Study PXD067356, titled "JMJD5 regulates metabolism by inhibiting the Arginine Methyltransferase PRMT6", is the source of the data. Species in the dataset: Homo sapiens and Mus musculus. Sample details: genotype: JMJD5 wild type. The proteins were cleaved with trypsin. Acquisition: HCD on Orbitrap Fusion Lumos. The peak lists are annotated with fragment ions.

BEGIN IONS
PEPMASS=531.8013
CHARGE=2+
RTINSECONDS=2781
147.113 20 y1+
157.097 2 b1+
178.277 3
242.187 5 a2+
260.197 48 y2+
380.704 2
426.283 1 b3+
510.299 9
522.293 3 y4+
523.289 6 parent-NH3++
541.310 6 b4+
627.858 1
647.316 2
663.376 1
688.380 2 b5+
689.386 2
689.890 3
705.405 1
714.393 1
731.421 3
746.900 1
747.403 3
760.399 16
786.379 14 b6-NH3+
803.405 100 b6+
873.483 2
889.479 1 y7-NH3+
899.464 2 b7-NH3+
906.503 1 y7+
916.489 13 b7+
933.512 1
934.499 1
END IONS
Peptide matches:
* [Carbamyl]-LLRDFDIK	90%
Mods: carbamylation on the N-terminus | Calculated monoisotopic mass: 1061.5869 Da | Precursor error: +1.0 ppm | Explained intensity: 81% | From protein: Bifunctional 3'-5' exonuclease/ATP-dependent helicase WRN (WRN, Q14191) | Position in protein: 147-154 | Neutral mass: 1061.588 Da | Order taken from the database: L2-R3